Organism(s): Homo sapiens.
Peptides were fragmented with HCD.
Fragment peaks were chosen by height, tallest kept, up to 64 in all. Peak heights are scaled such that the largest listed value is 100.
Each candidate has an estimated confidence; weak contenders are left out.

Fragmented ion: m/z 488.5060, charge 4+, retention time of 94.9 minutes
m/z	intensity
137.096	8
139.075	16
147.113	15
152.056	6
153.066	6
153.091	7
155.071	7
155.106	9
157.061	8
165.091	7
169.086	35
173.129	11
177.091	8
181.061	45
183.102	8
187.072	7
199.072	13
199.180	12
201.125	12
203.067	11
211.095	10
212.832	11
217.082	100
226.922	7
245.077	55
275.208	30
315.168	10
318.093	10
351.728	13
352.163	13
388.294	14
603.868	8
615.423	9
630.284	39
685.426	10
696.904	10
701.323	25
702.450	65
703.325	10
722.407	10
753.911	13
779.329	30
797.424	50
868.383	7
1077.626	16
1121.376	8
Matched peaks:
y1	147.113
int IS-CO	173.129
int DA	187.072
int IS	201.125
int SD	203.067
a2	217.082
b2	245.077
y2	275.208
int DAK	315.168
int SDD	318.093
y6^2+	351.728
y3	388.294
y5	615.423
y6-NH3	685.426
y6	702.450
y13^2+	753.911
y14^2+	797.424
y9	1077.626
What it could be:
1. DEISDDAKDFISNLLKK [almost certain]
Modified residues: none
Calculated mass: 1949.9946 Da
Share of listed intensity explained: 54%
From protein: Myosin light chain kinase, smooth muscle (MYLK, Q15746)
Protein positions: 1686-1702
Observed mass: 1949.995 Da